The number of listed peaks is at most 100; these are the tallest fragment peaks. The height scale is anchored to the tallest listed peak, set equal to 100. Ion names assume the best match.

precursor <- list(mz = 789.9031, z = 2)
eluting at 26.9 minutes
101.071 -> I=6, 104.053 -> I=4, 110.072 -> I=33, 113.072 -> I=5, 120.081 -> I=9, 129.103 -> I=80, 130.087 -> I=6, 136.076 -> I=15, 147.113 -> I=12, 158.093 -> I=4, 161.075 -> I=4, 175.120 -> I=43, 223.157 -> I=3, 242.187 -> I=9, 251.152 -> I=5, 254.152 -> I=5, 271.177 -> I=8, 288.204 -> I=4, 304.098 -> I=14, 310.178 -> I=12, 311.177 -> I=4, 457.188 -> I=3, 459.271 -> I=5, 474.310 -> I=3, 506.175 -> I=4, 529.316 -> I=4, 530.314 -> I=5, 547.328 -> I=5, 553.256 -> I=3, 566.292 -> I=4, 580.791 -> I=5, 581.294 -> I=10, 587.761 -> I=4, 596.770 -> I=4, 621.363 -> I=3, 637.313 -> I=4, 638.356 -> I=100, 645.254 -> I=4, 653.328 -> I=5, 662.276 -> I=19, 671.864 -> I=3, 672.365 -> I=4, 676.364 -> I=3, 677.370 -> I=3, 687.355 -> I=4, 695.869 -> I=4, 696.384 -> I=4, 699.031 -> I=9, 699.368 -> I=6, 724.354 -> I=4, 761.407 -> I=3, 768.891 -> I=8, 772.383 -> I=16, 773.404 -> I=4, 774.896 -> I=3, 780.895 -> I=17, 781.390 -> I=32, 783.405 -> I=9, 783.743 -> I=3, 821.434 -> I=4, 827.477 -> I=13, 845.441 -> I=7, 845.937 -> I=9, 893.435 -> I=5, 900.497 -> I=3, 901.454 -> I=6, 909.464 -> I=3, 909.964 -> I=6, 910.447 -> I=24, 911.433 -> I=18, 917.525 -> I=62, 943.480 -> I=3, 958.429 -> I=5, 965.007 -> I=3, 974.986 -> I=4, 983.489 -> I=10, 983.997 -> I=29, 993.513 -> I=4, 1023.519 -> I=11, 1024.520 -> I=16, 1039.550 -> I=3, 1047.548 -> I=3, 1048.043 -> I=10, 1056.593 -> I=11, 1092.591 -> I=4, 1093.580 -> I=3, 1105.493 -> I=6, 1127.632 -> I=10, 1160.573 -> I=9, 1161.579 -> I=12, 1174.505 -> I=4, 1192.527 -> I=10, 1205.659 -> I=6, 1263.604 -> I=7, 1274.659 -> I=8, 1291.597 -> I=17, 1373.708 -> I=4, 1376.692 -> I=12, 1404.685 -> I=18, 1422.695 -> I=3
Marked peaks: 101.071 -> immonium Q, 104.053 -> immonium M, 120.081 -> immonium F, 158.093 -> y1-NH3, 161.075 -> a2, 175.120 -> y1, 271.177 -> y2-NH3, 288.204 -> y2, 304.098 -> b3, 459.271 -> y8++, 474.310 -> y4, 506.175 -> b5, 553.256 -> b10++, 587.761 -> b11-H2O++, 596.770 -> b11++, 638.356 -> y11++, 645.254 -> b6-NH3, 662.276 -> b6, 687.355 -> y12-NH3++, 695.869 -> y12++, 780.895 -> parent-H2O++, 781.390 -> parent-NH3++, 900.497 -> y8-NH3, 917.525 -> y8, 958.429 -> b9, 1056.593 -> y9-NH3, 1105.493 -> b10, 1127.632 -> y10-NH3, 1174.505 -> b11-H2O, 1192.527 -> b11, 1263.604 -> a12, 1291.597 -> b12, 1373.708 -> y12-NH3, 1376.692 -> a13, 1404.685 -> b13
Proposed peptide: GMDMARPQAFSVIR - almost certain, 99%
Molecular formula: C67H111N21O19S2; Error: +7.0 ppm; Cleavages seen: 9 of 13

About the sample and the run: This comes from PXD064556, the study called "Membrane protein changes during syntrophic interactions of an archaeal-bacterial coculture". The study's record names Nitratidesulfovibrio vulgaris str. Hildenborough and Methanococcus maripaludis S2. Conditions of this sample: material: whole cells; medium: CCMA medium, anaerobic, 37 °C; time: stationary phase. The sample was digested using trypsin. Fragmentation was carried out by HCD, with Orbitrap Exploris 480 as the instrument.